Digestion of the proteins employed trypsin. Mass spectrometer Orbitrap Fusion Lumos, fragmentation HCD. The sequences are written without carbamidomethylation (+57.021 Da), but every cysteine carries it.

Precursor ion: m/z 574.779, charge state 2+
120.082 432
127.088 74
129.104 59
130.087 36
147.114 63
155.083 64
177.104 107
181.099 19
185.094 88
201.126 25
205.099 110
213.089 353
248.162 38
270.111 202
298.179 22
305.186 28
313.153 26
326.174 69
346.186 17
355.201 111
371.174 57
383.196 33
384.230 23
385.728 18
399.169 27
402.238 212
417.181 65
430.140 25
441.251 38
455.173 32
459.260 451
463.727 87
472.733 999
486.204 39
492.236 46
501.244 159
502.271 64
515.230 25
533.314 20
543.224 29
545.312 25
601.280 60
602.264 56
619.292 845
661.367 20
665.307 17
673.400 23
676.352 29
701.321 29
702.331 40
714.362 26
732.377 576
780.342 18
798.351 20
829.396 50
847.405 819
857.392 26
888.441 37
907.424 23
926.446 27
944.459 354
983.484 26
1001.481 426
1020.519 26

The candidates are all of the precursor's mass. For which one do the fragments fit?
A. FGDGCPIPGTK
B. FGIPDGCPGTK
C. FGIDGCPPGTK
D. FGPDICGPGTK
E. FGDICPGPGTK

It is D, FGPDICGPGTK.

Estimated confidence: 99%
Fragment ions:
472.733  y9²⁺
619.292  y6
847.405  y8
732.377  y7
459.260  y5
120.082  immonium F
1001.481  y10
944.459  y9
213.089  int PD
402.238  y4
270.111  int GPD
501.244  y10²⁺
205.099  b2
177.104  a2
185.094  int PD-CO
463.727  y9-H2O²⁺
127.088  int GP-CO
326.174  int PDI
417.181  b4
155.083  int GP
147.114  y1
601.280  y6-H2O
129.104  y1-H2O
602.264  y6-NH3
829.396  y8-H2O
492.236  y10-H2O²⁺
486.204  int PDIC
248.162  y2
441.251  y5-H2O
130.087  y1-NH3
383.196  int GPDI
543.224  int PDICG
305.186  y3
399.169  b4-H2O
926.446  y9-H2O
313.153  int GPGT
714.362  y7-H2O
384.230  y4-H2O